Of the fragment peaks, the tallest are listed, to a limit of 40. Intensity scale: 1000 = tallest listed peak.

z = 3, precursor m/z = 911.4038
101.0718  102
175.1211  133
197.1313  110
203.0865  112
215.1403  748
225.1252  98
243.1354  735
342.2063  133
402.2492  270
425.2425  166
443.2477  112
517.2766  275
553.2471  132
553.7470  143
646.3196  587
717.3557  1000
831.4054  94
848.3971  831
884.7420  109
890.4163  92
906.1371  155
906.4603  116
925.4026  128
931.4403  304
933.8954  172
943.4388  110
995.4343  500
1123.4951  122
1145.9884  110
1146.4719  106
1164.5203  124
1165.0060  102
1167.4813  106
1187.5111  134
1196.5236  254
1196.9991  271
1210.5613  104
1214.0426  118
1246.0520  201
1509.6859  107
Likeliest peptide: ELVTWTHPANDEDTQM[Oxidation]MAEDNLR
Certainty: 0.98
Mods: oxidation on M16; Monoisotopic mass: 2731.1854 Da; Mass error: +1.5 ppm; Bonds covered: 11 of 22; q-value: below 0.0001; Measured neutral mass: 2731.190 Da
Annotation:
101.0718  102 = immonium Q
175.1211  133 = y1
197.1313  110 = ?
203.0865  112 = int. MA
215.1403  748 = a2
225.1252  98 = b2-H2O
243.1354  735 = b2
342.2063  133 = b3
402.2492  270 = y3
425.2425  166 = b4-H2O
443.2477  112 = b4
517.2766  275 = y4
553.2471  132 = y9-H2O²⁺
553.7470  143 = y9-H2O²⁺ isotope
646.3196  587 = y5
717.3557  1000 = y6
831.4054  94 = ?
848.3971  831 = y7
884.7420  109 = ?
890.4163  92 = ?
906.1371  155 = ?
906.4603  116 = ?
925.4026  128 = ?
931.4403  304 = y8-CH4SO
933.8954  172 = ?
943.4388  110 = ?
995.4343  500 = y8
1123.4951  122 = y9
1145.9884  110 = ?
1146.4719  106 = ?
1164.5203  124 = ?
1165.0060  102 = ?
1167.4813  106 = ?
1187.5111  134 = ?
1196.5236  254 = ?
1196.9991  271 = ?
1210.5613  104 = ?
1214.0426  118 = ?
1246.0520  201 = ?
1509.6859  107 = ?

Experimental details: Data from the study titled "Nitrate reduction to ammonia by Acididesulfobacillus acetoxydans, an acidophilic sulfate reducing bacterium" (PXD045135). Origin (species): Acididesulfobacillus acetoxydans. Experimental condition: strain: DSM 29876; material: cells; medium: anoxic basal medium with glycerol and yeast extract; time: mid-exponential phase; treatment: nitrate as electron acceptor (20 mM nitrate). The protease used was trypsin. Setup: Orbitrap Exploris 480, HCD.